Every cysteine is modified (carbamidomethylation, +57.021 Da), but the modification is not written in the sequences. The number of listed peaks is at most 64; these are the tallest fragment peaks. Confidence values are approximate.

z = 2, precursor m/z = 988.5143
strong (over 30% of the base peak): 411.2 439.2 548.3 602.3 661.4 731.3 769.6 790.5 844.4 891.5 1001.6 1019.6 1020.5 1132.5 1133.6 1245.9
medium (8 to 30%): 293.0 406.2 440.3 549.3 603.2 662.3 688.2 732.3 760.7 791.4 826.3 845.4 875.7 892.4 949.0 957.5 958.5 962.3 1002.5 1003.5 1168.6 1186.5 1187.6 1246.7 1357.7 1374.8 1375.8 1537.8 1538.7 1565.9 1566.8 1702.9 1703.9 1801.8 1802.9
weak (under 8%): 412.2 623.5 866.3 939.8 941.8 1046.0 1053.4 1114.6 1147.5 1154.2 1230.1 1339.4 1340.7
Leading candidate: [-17.0265]-QDVIYELIQTELHHVR
Match probability: 99%
Other possibilities: -
PTMs: cyclisation to pyroglutamate on the N-terminus
Molecular formula: C89H138N24O27
Explained intensity: 81%
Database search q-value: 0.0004
Observed mass: 1975.014 Da
Residues the ladder does not order: Q1-D2, V3-I4
Fragment matches:
y3	411.2
y4	548.3
y5	661.4
y6	790.5
y7	891.5
y8	1019.6
y9	1132.5
y10	1245.9
y10(2+)	623.5
y11	1374.8
y11(2+)	688.2
y12	1537.8
y12(2+)	769.6
y14(2+)	875.7
b4	439.2
b5	602.3
b6	731.3
b7	844.4
b8	957.5
b10	1186.5
b13	1565.9
b14	1702.9
b15	1801.8
y9-H2O	1114.6
y11-NH3	1357.7
b7-H2O	826.3
b10-H2O	1168.6
y3 13C	412.2
b4 13C	440.3
y4 13C	549.3
b5 13C	603.2
y5 13C	662.3
b6 13C	732.3
y6 13C	791.4
b7 13C	845.4
y7 13C	892.4
y8 13C	1020.5
y9 13C	1133.6
y10 13C	1246.7
y11 13C	1375.8
y12 13C	1538.7
b13 13C	1566.8
b14 13C	1703.9
b15 13C	1802.9

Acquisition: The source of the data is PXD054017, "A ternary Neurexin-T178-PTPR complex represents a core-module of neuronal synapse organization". Organisms in this study: Mus musculus and Rattus norvegicus. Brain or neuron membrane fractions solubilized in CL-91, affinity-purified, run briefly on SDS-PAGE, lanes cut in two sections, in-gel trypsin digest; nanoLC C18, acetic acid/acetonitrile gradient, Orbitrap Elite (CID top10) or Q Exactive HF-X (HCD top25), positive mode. Sample conditions: material: brain membrane fraction; genotype: NRX3 knockout; treatment: affinity purification with anti-NRX3; method: Orbitrap Elite, CID top10. Proteolytic enzyme: trypsin. Precursors were fragmented using CID. Fragment m/z values are accurate only to about 0.5.